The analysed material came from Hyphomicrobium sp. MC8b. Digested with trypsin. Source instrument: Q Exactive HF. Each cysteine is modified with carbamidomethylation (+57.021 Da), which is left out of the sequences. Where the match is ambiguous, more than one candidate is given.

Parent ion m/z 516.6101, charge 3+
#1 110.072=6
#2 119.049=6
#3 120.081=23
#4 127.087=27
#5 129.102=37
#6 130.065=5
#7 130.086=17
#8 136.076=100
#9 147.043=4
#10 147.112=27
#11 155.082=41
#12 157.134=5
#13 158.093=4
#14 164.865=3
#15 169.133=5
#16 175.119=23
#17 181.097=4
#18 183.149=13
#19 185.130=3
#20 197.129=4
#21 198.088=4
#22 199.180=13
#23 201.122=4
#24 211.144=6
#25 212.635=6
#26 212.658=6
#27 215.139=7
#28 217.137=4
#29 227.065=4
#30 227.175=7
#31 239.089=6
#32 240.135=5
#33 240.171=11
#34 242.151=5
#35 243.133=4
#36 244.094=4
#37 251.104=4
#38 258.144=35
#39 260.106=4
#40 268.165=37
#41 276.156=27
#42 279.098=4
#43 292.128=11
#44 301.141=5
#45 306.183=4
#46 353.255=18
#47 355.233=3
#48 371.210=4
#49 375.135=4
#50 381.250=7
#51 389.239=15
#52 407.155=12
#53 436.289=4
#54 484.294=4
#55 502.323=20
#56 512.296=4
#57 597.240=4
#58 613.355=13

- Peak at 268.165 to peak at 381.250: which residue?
  Gap 113.085: leucine or isoleucine (L/I), residue mass 113.084.

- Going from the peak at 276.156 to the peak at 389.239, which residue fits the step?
  Gap of 113.083 observed, consistent with residue mass 113.084 for leucine or isoleucine (L/I).

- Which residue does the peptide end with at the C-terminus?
  K, lysine.

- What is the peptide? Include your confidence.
  GPLLMQDYQLLEK (very high)

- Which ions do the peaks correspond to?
  127.087 -> a2 | 129.102 -> y1-H2O | 130.086 -> y1-NH3 | 136.076 -> imm. Y | 147.112 -> y1 | 155.082 -> b2 | 183.149 -> int. PL-CO | 199.180 -> int. LL-CO | 211.144 -> int. PL | 215.139 -> int. LE-CO | 227.175 -> int. LL | 240.171 -> a3 | 242.151 -> int. QL | 243.133 -> int. LE | 244.094 -> int. QD | 251.104 -> int. DY-CO | 258.144 -> y2-H2O | 260.106 -> int. MQ | 268.165 -> b3 | 276.156 -> y2 | 279.098 -> int. DY | 292.128 -> int. YQ | 353.255 -> a4 | 355.233 -> int. QLL | 375.135 -> int. MQD | 381.250 -> b4 | 389.239 -> y3 | 407.155 -> int. QDY | 502.323 -> y4 | 613.355 -> y5-NH3

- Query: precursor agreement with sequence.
  Since the calculated m/z is 516.6094, the error works out to +1.3 ppm.

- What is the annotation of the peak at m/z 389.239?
  At m/z 389.239 the ion is y3, which denotes the last 3 residues (LEK), charge 1+.

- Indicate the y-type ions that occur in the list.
  y1, y2, y3 and y4.

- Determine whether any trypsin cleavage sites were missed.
  None present.